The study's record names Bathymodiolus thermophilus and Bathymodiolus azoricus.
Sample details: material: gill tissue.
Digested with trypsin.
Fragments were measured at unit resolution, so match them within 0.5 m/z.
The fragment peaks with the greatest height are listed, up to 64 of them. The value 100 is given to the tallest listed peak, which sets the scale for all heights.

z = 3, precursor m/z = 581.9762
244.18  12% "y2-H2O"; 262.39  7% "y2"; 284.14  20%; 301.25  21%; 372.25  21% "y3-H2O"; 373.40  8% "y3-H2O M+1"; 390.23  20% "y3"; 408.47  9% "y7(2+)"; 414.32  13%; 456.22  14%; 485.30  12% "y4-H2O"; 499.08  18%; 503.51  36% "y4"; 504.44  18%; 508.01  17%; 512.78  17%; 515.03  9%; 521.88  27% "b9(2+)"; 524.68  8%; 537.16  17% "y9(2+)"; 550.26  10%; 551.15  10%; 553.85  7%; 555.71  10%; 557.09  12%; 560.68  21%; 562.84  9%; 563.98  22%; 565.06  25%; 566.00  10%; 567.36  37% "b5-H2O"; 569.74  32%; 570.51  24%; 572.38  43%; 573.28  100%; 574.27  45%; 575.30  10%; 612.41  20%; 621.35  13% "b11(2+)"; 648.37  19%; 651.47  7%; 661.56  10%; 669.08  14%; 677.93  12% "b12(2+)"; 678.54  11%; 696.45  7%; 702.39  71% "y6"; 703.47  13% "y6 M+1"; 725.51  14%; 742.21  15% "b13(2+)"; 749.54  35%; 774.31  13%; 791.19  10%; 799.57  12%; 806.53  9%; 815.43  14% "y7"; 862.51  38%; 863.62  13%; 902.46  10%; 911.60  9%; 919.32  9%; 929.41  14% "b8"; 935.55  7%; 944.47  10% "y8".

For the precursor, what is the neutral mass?
Multiplying (m/z − 1.00728) by 3 gives a neutral mass of 1742.907 Da.

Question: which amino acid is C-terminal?
The residue is lysine (K).

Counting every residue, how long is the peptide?
15 residues long.

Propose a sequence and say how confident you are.
EKVDISQEIQALQDK [99%]

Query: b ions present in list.
b8, b9, b11, b12 and b13.

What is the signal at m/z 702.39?
The ion y6 gives the peak at m/z 702.39; it corresponds to the last 6 residues (QALQDK), charge 1+.